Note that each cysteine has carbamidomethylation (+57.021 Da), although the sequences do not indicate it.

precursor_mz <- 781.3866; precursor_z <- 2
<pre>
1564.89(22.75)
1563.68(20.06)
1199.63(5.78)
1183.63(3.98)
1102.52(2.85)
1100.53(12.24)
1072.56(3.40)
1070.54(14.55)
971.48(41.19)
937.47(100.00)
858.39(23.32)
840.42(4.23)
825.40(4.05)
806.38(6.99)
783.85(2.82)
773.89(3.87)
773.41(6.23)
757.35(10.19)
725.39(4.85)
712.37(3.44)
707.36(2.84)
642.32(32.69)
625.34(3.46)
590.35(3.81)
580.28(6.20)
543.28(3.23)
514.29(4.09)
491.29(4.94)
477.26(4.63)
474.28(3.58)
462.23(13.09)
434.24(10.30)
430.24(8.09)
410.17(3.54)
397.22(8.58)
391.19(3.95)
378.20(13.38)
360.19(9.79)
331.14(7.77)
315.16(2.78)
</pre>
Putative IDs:
1) FSNLYPDNTLAGHI, 90%
PTMs: none; Theoretical neutral mass: 1560.7573 Da; Error: +0.9 ppm; Share of listed intensity explained: 37%; From protein: Lanosterol synthase (Lss, Q8BLN5); Location: 720-733; Species: Mus musculus
Ions assigned:
<pre>
1564.89(22.75) = ?
1563.68(20.06) = ?
1199.63(5.78) = ?
1183.63(3.98) = ?
1102.52(2.85) = ?
1100.53(12.24) = y10
1072.56(3.40) = ?
1070.54(14.55) = ?
971.48(41.19) = ?
937.47(100.00) = y9
858.39(23.32) = ?
840.42(4.23) = y8
825.40(4.05) = ?
806.38(6.99) = ?
783.85(2.82) = ?
773.89(3.87) = ?
773.41(6.23) = ?
757.35(10.19) = ?
725.39(4.85) = y7
712.37(3.44) = ?
707.36(2.84) = ?
642.32(32.69) = ?
625.34(3.46) = ?
590.35(3.81) = ?
580.28(6.20) = ?
543.28(3.23) = ?
514.29(4.09) = ?
491.29(4.94) = ?
477.26(4.63) = ?
474.28(3.58) = ?
462.23(13.09) = b4
434.24(10.30) = a4
430.24(8.09) = ?
410.17(3.54) = ?
397.22(8.58) = y4
391.19(3.95) = ?
378.20(13.38) = ?
360.19(9.79) = ?
331.14(7.77) = b3-H2O
315.16(2.78) = int. SNL
</pre>

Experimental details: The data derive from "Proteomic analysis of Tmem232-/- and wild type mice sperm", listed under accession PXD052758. In terms of species, the sample is from Mus musculus. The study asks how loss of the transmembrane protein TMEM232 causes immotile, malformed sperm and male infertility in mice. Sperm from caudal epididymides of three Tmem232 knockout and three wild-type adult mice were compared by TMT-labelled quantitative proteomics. Sample conditions: material: sperm from caudal epididymis; time: 8 weeks old; multiplexed genotypes: Tmem232 knockout and wild type. Proteolytic enzyme: trypsin. Spectra from timsTOF Pro. Multiply charged fragments may be listed at their singly charged m/z, since the data were charge-deconvoluted.